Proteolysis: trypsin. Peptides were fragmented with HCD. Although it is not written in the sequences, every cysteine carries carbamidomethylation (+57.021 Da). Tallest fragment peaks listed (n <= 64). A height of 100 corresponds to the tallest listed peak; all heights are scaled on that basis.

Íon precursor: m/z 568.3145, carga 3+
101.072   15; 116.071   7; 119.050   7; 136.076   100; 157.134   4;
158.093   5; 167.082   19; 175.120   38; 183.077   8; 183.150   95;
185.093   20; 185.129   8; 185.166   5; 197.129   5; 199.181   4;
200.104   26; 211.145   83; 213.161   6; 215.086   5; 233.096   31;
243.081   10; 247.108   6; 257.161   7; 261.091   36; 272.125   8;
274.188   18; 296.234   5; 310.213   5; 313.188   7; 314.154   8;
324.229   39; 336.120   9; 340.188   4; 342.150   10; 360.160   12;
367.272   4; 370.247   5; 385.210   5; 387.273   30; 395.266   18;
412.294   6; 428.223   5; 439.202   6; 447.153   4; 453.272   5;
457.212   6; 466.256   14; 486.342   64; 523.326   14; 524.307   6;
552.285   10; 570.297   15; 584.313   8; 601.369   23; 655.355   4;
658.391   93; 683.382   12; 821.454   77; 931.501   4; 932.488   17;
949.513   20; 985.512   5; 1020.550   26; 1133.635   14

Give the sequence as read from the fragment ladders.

The precursor m/z of 568.3145 at charge 3+ translates to a neutral mass of 1701.922 Da.

y ions: C-terminus first, starting mass water plus a proton (19.018):
y1 175.120: +156.102 = R
y2 274.188: +99.068 = V
y3 387.273: +113.085 = L/I
y4 486.342: +99.069 = V
y5 601.369: +115.027 = D
y6 658.391: +57.022 = G
y7 821.454: +163.063 = Y
y8 949.513: +128.059 = Q
y9 1020.550: +71.037 = A
y10 1133.635: +113.085 = L/I
From the final y ion to the full peptide (MH+): 569.29 = an open gap

Reading from the N-terminal end, the b series starts at a proton (1.007):
b2 261.091: +260.084 = a gap, perhaps E + M
b3 360.160: +99.069 = V
b4 457.212: +97.052 = P
b5 570.297: +113.085 = L/I
b6 683.382: +113.085 = L/I

These steps get as far as [gap 260.084]VPLLAQYGDVLVR, leaving the gaps open. Mass does not tell L from I, so L stands for either.

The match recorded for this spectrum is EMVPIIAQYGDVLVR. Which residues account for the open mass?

EM accounts for the 260.084 gap (calc. 260.083).
Whole peptide: calculated 1701.912 Da, measured 1701.922.

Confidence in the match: 0.99
Peak labels: 101.072 immonium Q; 136.076 immonium Y; 157.134 int. IA-CO; 158.093 y1-NH3; 175.120 y1; 183.150 int. PI-CO; 185.129 int. IA; 185.166 int. VL-CO; 197.129 int. VP; 200.104 int. AQ; 211.145 int. PI; 213.161 int. VL; 233.096 a2; 243.081 b2-H2O; 257.161 y2-NH3; 261.091 b2; 272.125 int. GDV; 274.188 y2; 310.213 int. VPI; 313.188 int. IAQ; 324.229 int. PII; 336.120 int. YGD; 342.150 b3-H2O; 360.160 b3; 370.247 y3-NH3; 385.210 int. GDVL; 387.273 y3; 395.266 int. PIIA; 439.202 b4-H2O; 457.212 b4; 466.256 y8-H2O^2; 486.342 y4; 523.326 int. PIIAQ; 552.285 b5-H2O; 570.297 b5; 601.369 y5; 658.391 y6; 683.382 b6; 821.454 y7; 931.501 y8-H2O; 932.488 y8-NH3; 949.513 y8; 1020.550 y9; 1133.635 y10